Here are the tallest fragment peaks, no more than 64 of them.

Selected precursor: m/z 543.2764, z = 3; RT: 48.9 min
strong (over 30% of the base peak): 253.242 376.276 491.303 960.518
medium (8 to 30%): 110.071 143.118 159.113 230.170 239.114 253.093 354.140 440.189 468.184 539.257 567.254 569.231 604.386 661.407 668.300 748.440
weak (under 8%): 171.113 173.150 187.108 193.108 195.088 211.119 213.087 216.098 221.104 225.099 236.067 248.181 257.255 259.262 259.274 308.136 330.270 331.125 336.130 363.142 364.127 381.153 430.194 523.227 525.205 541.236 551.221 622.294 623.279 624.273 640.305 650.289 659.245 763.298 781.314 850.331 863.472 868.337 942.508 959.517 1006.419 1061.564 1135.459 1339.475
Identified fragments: 376.28 y1, 491.30 y2, 604.39 y3, 661.41 y4, 748.44 y5, 863.47 y6, 960.52 y7, 1061.56 y8, 187.11 b2, 430.19 b4, 567.25 b5, 668.30 b6, 942.51 y7-18, 650.29 b6-18, 1006.42 b10-18, 159.11 a2, 539.26 a5, 640.31 a6, 143.12 internal GL-28, 171.11 internal GL, 211.12 internal HT-28, 213.09 internal PD, 216.10 internal SQ, 221.10 internal HT-18, 225.10 internal DH-28, 239.11 internal HT, 253.09 internal DH, 331.13 internal SQD, 336.13 internal DHT-18, 354.14 internal DHT, 381.15 internal QDH, 468.18 internal SQDH, 110.07 imm H, 230.17 tag ion
Peptide matches:
- VSQDHTPDSGLDK[TMT6plex] - confident
Elemental formula: C65[13C]4H111N18[15N]O26
Monoisotopic mass: 1626.8052 Da
Matched intensity: 70%
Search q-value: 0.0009
Taxon: Cyprinodon variegatus
Precursor neutral mass: 1626.807 Da
Order not fixed by the main ion series: V1-S2, Q3-D4

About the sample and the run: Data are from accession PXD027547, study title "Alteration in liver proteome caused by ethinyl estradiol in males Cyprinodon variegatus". Taxonomy: Cyprinodon variegatus. Sample details: run type: fraction series; material: liver; sex: male; TMT mix: 5 ethinyl estradiol 100 ng/L pools and 5 solvent control (DMSO) pools; time: 7 days exposure. Cleaved with trypsin. MS used: LTQ Orbitrap Elite.